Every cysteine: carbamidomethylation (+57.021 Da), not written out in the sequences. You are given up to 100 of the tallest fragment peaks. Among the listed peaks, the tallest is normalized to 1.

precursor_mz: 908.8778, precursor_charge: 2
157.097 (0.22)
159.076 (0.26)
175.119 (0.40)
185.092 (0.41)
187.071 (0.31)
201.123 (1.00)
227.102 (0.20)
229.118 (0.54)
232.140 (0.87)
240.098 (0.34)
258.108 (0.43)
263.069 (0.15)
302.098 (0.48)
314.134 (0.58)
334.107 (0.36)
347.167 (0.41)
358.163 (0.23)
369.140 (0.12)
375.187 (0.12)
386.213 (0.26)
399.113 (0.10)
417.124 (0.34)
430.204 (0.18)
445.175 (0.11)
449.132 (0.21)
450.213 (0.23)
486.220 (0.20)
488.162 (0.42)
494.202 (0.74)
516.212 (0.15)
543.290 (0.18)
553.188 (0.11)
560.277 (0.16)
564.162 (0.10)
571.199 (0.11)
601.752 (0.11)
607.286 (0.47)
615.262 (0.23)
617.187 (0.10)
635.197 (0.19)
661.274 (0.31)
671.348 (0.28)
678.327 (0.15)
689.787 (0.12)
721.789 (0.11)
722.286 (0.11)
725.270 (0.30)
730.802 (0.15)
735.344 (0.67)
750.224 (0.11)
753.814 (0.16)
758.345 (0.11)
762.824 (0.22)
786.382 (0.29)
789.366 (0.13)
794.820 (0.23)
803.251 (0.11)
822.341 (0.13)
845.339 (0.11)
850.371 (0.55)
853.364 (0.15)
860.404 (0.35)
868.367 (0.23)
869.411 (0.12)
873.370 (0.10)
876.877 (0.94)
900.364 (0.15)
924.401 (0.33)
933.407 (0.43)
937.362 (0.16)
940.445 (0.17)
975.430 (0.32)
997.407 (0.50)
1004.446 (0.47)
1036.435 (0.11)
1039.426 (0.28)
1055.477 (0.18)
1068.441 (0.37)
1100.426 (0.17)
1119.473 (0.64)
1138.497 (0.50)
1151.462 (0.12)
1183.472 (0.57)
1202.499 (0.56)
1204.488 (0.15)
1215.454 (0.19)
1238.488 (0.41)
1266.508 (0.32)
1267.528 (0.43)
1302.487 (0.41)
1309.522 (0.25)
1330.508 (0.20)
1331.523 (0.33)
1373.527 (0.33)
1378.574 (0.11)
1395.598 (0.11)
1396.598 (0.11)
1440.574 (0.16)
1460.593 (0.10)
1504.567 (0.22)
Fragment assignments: 175.12 (y1 +R), 450.21 (y3 +QM(+15.99)), 725.27 (y5 +CD), 853.36 (y6 +K), 924.40 (y7 +A), 1039.43 (y8 +D), 1202.50 (y9 +Y), 601.75 (y9^2), 1331.52 (y10 +E), 794.82 (y12^2 +Q(+0.98)Q), 229.12 (b2 +DI), 358.16 (b3 +Q(+0.98)), 486.22 (b4 +Q), 615.26 (b5 +E), 386.21 (y3-CH4SO), 661.27 (y5-CH4SO), 789.37 (y6-CH4SO), 860.40 (y7-CH4SO), 975.43 (y8-CH4SO), 1138.50 (y9-CH4SO), 1267.53 (y10-CH4SO), 1395.60 (y11-CH4SO), 721.79 (y11-NH3^2), 762.82 (y12-CH4SO^2), 201.12 (a2), 876.88 (precursor-CH4SO^2), 900.36 (precursor-NH3^2), 722.29 (y11-NH3^2 M+1), 1396.60 (y11-CH4SO M+1)
ID: DIQ(+0.98)QEYDAKCDQM(+15.99)R 65%; DIQQ(+0.98)EYDAKCDQM(+15.99)R 30%
These differ only in where the modification sits.

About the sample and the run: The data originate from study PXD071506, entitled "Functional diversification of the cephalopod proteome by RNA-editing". Species listed for the study: Homo sapiens and Doryteuthis pealeii. Multi-protease digestion for abundance proteomics, phosphopeptide enrichment, and solvent-shift protein stability assays; LC-MS/MS on an Orbitrap Exploris 480. The peptides result from digestion with trypsin. Instrument = Orbitrap Exploris 480; fragmentation = HCD.